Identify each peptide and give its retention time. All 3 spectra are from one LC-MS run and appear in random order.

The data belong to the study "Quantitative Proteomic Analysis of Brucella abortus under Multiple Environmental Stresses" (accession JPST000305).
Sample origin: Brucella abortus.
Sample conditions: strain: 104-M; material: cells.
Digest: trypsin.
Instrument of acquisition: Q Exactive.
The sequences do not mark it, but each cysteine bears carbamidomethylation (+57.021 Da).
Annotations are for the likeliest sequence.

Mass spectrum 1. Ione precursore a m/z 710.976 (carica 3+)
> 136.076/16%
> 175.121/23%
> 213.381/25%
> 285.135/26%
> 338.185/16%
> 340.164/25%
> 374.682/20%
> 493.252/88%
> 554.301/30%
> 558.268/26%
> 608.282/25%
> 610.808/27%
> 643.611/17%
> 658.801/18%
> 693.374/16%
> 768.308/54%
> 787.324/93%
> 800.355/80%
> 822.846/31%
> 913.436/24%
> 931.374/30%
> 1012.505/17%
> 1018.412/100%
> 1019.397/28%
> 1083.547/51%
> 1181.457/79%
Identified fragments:
175.121: y1 +R
493.252: y4 +GNF
608.282: y5 +N[+0.9840]
768.308: y6 +C
931.374: y7 +Y
1018.412: y8 +S
1181.457: y9 +Y
787.324: y13++
822.846: y14++ +A
643.611: y16+++ +HF
340.164: b3 +TTH
558.268: b5 +FA
285.135: internal HF
136.076: immonium Y
Putative peptide: TTHFAPGTHYSYCN[+0.9840]GNFR
Reliability: 0.99
Recorded at 36.5 min

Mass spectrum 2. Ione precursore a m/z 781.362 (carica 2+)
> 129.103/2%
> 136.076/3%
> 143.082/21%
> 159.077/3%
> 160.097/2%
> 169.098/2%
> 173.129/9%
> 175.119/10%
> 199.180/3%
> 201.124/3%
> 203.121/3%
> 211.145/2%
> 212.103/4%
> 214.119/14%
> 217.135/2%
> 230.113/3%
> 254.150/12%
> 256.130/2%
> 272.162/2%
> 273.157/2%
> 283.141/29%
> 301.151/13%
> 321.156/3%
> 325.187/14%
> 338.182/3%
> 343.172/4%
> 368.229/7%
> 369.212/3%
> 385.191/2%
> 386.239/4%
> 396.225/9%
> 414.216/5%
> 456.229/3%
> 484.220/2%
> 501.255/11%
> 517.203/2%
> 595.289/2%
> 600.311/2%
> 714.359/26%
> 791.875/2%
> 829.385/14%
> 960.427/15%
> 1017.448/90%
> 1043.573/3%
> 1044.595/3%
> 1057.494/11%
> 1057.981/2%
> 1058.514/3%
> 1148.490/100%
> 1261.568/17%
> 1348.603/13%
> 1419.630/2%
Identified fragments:
175.119: y1 +R
338.182: y2 +Y
600.311: y4 +VY
714.359: y5 +N
829.385: y6 +N[+0.9840]
960.427: y7 +M
1017.448: y8 +G
1148.490: y9 +M
1261.568: y10 +I
1348.603: y11 +S
1419.630: y12 +A
143.082: b2 +AA
214.119: b3 +A
301.151: b4 +S
321.156: y2-NH3
484.220: y3-NH3
283.141: b4-H2O
396.225: b5-H2O
273.157: a4
159.077: internal AS
173.129: internal SI-CO
201.124: internal SI
212.103: internal AAS-H2O
230.113: internal AAS
254.150: internal ASI-H2O
272.162: internal ASI
136.076: immonium Y
Putative peptide: AAASIMGMN[+0.9840]NVYYR
Reliability: 0.98
Recorded at 53.4 min

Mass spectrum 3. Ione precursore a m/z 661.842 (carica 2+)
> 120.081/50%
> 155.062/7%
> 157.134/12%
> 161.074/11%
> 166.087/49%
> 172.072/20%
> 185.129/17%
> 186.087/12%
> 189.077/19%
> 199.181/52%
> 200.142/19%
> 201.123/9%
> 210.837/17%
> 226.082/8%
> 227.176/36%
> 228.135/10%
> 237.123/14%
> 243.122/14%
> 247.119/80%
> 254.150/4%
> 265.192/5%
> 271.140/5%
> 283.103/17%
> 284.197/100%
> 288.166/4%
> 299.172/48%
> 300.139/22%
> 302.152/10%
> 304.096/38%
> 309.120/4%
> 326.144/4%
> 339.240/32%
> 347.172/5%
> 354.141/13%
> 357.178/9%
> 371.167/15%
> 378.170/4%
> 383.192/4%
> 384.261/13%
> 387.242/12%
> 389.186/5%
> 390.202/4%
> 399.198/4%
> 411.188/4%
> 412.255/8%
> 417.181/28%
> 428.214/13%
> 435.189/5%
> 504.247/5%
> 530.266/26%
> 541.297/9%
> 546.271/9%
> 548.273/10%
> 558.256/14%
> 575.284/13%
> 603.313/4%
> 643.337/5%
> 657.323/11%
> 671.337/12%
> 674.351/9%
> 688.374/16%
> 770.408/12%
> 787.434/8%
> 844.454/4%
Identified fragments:
166.087: y1 +F
237.123: y2 +A
185.129: b2 +IA
299.172: b3 +N
412.255: b4 +I
541.297: b5 +E
688.374: b6 +F
787.434: b7 +V
844.454: b8 +G
347.172: y3-H2O
671.337: b6-NH3
770.408: b7-NH3
157.134: a2
384.261: a4
271.140: internal VGN
357.178: internal NIE
371.167: internal GNQA
390.202: internal IEF
399.198: internal VGNQ
428.214: internal ANIE
504.247: internal NIEF
120.081: immonium F
Putative peptide: IANIEFVGNQAF
Reliability: 0.99
Recorded at 65.9 min